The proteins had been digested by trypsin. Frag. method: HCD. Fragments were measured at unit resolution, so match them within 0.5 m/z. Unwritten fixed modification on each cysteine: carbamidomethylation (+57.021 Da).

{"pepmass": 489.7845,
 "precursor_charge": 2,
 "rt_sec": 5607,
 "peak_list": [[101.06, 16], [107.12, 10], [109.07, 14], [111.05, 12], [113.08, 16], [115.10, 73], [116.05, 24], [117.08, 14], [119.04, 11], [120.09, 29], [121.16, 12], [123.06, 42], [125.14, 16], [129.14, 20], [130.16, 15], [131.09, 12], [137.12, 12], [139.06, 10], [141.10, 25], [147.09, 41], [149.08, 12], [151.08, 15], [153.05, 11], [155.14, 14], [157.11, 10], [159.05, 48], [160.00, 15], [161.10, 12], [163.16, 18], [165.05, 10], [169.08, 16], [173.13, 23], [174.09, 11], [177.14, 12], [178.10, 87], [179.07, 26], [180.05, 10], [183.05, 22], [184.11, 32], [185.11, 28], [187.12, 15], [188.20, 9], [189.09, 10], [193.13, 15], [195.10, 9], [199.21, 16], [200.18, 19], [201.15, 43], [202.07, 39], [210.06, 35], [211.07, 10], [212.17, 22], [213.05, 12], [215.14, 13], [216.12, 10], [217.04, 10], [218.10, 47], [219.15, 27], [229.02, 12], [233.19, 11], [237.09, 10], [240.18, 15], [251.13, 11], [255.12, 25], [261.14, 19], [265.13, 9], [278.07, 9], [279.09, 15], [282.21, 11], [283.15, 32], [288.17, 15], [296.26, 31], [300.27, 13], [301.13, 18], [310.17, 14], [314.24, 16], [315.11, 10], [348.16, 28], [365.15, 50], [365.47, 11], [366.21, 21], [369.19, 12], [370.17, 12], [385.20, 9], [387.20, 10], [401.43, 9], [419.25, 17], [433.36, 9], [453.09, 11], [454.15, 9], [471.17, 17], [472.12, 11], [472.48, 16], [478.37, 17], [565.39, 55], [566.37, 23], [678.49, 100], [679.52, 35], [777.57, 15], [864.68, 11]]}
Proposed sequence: (+43.01)-ASVISLFAK, 45%; else (+43.01)-ASVLSLFAK, 45%
These differ only by I and L, which have the same mass.
What each peak is for the first candidate: 147.09 y1 +K, 218.10 y2 +A, 365.15 y3 +F, 478.37 y4 +L, 565.39 y5 +S, 678.49 y6 +I, 777.57 y7 +V, 864.68 y8 +S, 115.10 b1 +(+43.01)-A, 301.13 b3 +SV, 129.14 y1-H2O, 184.11 b2-H2O, 283.15 b3-H2O or y5²⁺, 120.09 imm. F, 566.37 y5+i, 679.52 y6+i